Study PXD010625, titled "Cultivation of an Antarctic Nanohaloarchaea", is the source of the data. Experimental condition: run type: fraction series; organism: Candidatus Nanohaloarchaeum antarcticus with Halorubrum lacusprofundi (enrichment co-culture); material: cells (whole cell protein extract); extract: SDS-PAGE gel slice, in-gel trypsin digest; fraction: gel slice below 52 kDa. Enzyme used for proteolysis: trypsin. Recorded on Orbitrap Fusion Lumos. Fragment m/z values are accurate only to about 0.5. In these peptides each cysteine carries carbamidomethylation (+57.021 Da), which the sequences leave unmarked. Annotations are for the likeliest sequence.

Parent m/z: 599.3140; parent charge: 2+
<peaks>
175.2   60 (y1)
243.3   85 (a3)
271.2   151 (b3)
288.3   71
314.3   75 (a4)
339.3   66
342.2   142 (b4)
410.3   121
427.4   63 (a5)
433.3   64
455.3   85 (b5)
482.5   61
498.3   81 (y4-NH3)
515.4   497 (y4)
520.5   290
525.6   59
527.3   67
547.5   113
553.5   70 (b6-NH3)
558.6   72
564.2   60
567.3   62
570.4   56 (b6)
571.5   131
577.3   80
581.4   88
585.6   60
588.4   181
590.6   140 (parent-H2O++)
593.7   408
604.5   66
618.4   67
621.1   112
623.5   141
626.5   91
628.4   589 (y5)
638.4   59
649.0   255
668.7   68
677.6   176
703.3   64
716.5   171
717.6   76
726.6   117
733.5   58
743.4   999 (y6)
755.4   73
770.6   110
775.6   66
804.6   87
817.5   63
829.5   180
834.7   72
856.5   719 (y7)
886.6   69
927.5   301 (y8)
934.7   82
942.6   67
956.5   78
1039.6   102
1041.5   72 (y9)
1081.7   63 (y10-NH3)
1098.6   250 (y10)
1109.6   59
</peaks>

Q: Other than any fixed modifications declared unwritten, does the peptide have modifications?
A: Negative.

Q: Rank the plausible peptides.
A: {"VGNALDLPNER": 0.99}